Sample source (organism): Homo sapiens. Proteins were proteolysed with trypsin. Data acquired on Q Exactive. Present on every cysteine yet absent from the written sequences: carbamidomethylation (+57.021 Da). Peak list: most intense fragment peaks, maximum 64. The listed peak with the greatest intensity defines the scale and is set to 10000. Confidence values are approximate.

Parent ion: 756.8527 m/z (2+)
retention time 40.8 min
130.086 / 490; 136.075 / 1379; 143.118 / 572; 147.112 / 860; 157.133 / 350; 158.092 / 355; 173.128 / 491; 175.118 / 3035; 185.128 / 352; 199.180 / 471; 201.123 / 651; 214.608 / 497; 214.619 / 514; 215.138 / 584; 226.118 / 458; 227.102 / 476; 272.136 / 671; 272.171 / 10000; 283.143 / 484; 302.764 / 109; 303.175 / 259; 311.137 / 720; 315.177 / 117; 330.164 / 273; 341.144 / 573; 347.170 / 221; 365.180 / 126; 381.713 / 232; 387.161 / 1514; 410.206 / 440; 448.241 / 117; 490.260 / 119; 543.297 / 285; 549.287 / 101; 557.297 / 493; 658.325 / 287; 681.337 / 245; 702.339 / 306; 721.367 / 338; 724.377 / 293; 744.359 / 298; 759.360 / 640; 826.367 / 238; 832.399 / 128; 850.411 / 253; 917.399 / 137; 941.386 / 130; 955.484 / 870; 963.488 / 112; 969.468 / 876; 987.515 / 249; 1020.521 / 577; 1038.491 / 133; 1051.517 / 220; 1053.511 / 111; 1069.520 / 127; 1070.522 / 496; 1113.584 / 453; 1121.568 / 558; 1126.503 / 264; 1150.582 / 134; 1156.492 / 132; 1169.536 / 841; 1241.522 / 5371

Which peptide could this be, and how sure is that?
FYVVACDN(deam)RDPR [98%]

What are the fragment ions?
272.171 = y2+ | 1241.522 = b10+ | 175.118 = y1+ | 387.161 = int DN(deam)R | 136.075 = immonium Y | 311.137 = b2+ | 272.136 = int N(deam)R | 283.143 = a2+ | 410.206 = b3+ | 158.092 = y1-NH3+ | 658.325 = y5+ | 543.297 = y4+ | 1126.503 = b9+

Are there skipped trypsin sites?
Number missed: 1, directly after R9.

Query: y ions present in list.
y1, y2, y4 and y5.

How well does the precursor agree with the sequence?
By calculation the m/z is 756.8486, which means an error of +5.4 ppm.